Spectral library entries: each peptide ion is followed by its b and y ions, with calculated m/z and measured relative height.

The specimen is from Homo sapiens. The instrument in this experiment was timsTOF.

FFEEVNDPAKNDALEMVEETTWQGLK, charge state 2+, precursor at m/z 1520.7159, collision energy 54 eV
424.187 / 100 = b(3)
317.218 / 70 = y(3)
1450.688 / 69 = y(12)
1190.605 / 64 = y(10)
881.368 / 59 = b(7)

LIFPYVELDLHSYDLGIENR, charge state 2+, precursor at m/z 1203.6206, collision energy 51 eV
1203.666 / 100 = b(10)
471.297 / 88 = b(4)
1203.575 / 87 = y(10)
862.471 / 83 = b(7)
634.360 / 79 = b(5)
588.310 / 77 = y(5)
733.428 / 71 = b(6)
816.421 / 58 = y(7)
1090.582 / 53 = b(9)
531.289 / 48 = y(4)
701.394 / 47 = y(6)
1427.757 / 46 = b(12)
1431.686 / 43 = y(12)
1544.770 / 43 = y(13)

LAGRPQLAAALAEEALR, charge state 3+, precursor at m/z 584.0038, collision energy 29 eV
688.362 / 100 = y(6)
878.521 / 50 = b(9)
244.645 / 36 = y(4)++
488.283 / 33 = y(4)
818.960 / 32 = y(16)++
398.251 / 30 = b(4)
475.283 / 29 = b(10)++
404.245 / 27 = b(8)++
531.825 / 26 = b(11)++
439.764 / 25 = b(9)++
617.325 / 24 = y(5)
736.446 / 22 = b(7)
507.783 / 22 = y(10)++
631.864 / 22 = b(13)++
368.727 / 21 = b(7)++
567.343 / 21 = b(12)++
949.558 / 21 = b(10)
359.240 / 20 = y(3)
783.442 / 19 = y(15)++
401.227 / 17 = y(7)++
801.446 / 16 = y(7)
807.484 / 16 = b(8)
1062.642 / 15 = b(11)
623.362 / 14 = b(6)
495.304 / 12 = b(5)
943.521 / 11 = y(9)
1133.679 / 8 = b(12)
872.484 / 7 = y(8)
1014.558 / 6 = y(10)

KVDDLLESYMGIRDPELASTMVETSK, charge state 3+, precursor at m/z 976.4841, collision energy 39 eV
900.467 / 100 = b(8)
818.406 / 81 = b(14)++
1058.008 / 78 = y(19)++
1350.641 / 70 = y(24)++
458.225 / 65 = b(4)
1400.175 / 64 = y(25)++
1235.614 / 63 = y(22)++
464.235 / 62 = y(4)
882.424 / 60 = y(8)
1179.072 / 56 = y(21)++
867.441 / 54 = y(16)++
571.309 / 53 = b(5)
1293.127 / 52 = y(23)++
1292.640 / 51 = y(12)
1297.130 / 40 = b(23)++
598.297 / 33 = y(11)++
684.393 / 30 = b(6)

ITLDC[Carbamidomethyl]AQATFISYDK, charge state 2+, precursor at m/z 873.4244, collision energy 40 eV
625.319 / 100 = y(5)
873.413 / 91 = b(8)
512.235 / 90 = y(4)
1418.626 / 79 = y(12)
603.281 / 74 = b(5)
425.203 / 72 = y(3)
944.472 / 71 = y(8)
215.139 / 66 = b(2)
443.250 / 64 = b(4)
674.318 / 58 = b(6)
1072.531 / 58 = y(9)
772.388 / 56 = y(6)
1303.599 / 51 = y(11)
873.435 / 47 = y(7)
1531.710 / 40 = y(13)
974.461 / 35 = b(9)
1234.614 / 31 = b(11)
802.376 / 28 = b(7)
1143.568 / 24 = y(10)

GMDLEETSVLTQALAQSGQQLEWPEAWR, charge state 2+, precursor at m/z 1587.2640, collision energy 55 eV
658.331 / 100 = y(5)
361.198 / 73 = y(2)
844.410 / 65 = y(6)
1488.725 / 54 = b(14)
1614.766 / 44 = y(13)